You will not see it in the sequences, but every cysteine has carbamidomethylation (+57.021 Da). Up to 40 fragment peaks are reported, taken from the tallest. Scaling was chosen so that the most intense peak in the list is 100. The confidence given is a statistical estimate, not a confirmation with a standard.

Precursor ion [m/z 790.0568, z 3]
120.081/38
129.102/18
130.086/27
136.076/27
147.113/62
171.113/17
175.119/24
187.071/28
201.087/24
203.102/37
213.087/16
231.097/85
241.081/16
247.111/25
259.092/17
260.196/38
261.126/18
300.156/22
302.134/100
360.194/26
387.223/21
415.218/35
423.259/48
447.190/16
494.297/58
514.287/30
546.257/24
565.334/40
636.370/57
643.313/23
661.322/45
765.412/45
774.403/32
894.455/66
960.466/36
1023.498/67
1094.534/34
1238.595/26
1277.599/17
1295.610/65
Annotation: {"y1 +K": 147.113, "y2 +I": 260.196, "y3 +Y": 423.259, "y4 +A": 494.297, "y5 +A": 565.334, "y6 +A": 636.370, "y7 +E": 765.412, "y8 +E": 894.455, "y9 +E": 1023.498, "y10 +A": 1094.534, "y12 +GS": 1238.595, "y13 +G": 1295.610, "b2 +TE": 231.097, "b3 +A": 302.134, "b4 +I": 415.218, "b5 +V": 514.287, "b6 +M(+15.99)": 661.322, "b7 +I": 774.403, "b9 +GE": 960.466, "y1-18": 129.102, "y1-17": 130.086, "y13-18": 1277.599, "b2-18": 213.087, "b6-18": 643.313, "a2": 203.102, "a4": 387.223, "int. IG": 171.113, "int. GE": 187.071, "int. EA": 201.087, "int. EE-18": 241.081, "int. VM(+15.99)": 247.111, "int. EE": 259.092, "int. M(+15.99)I": 261.126, "int. IGE": 300.156, "int. IVM(+15.99)": 360.194, "int. M(+15.99)IGE": 447.190, "immonium Y": 136.076}
Assignment: TEAIVM(+15.99)IGEIGGSAEEEAAAYIK
Estimated confidence: very strong
Chemical formula: C102H166N24O38S | Share of listed intensity explained: 94%

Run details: Cleavage enzyme: trypsin. Source instrument: Q Exactive HF.